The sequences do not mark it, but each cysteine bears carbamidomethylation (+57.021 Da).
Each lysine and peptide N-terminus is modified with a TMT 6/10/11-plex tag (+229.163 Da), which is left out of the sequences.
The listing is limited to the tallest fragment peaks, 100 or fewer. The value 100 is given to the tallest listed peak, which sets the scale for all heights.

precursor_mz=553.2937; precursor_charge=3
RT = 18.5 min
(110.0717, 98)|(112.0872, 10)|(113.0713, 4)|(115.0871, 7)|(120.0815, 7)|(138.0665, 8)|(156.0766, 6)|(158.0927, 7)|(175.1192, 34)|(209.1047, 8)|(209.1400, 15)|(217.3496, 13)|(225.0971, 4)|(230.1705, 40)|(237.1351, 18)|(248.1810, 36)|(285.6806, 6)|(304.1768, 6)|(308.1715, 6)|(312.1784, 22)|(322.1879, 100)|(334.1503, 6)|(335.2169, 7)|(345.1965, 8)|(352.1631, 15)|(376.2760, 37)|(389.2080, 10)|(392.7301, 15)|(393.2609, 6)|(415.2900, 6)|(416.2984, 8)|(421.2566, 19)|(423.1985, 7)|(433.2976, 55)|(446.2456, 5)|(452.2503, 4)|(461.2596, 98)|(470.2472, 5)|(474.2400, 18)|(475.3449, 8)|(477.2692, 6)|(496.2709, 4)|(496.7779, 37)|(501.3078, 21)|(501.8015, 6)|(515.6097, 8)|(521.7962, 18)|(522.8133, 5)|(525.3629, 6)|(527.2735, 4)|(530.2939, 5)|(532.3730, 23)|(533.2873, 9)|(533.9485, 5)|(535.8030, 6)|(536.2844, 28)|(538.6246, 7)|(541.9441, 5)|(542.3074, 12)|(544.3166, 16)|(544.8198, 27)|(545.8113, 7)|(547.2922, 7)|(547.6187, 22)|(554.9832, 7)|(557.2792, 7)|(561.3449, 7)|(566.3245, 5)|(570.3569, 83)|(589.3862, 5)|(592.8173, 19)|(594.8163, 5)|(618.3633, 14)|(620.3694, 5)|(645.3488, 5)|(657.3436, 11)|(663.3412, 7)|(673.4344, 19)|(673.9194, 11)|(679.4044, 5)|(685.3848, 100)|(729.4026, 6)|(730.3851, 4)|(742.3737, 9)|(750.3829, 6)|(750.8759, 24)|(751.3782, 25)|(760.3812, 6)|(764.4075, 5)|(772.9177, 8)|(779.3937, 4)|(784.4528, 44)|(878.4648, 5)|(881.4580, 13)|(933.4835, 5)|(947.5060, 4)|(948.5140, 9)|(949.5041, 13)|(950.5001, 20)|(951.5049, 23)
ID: DEFRPNLSHTGR, 99%
Mods: only the fixed ones; Elemental formula: C68[13C]4H113N22[15N]O22; Monoisotopic mass: 1656.8535 Da; Backbone bonds with an ion: 7 of 11; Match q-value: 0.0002; Observed mass: 1656.859 Da; Order not shown by the fragments: F3-R4, P5-L7, T10-G11
Identified fragments: imm H = 110.0717; intact tag = 230.1705; y1+ = 175.1192; prec-NH3+++ = 547.6187; y10++ = 592.8173; b2+ = 474.2400; y8+ = 881.4580; y11++ = 657.3436; imm R-NH3 = 112.0872; b4++ = 389.2080; b11++ = 742.3737; b1+ = 345.1965; y5+ = 557.2792; imm F = 120.0815; prec-H2O+++ = 547.2922; y1-NH3+ = 158.0927; b9++ = 663.3412; b4-NH3+ = 760.3812; b8++ = 594.8163; y4+ = 470.2472; a2+ = 446.2456

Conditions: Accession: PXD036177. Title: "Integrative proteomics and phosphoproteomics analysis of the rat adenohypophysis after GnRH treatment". Sample: Rattus norvegicus. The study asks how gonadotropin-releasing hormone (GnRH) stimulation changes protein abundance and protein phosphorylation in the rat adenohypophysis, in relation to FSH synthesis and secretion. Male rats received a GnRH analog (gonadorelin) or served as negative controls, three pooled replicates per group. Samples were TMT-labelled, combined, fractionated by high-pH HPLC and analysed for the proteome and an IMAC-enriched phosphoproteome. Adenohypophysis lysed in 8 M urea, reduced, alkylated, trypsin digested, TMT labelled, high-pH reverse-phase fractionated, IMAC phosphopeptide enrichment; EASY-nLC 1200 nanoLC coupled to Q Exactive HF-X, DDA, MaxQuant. Recorded for this sample: material: adenohypophysis; multiplexed conditions: negative control and GnRH (gonadorelin) treated. The protease used was trypsin. How were the ions fragmented? By HCD.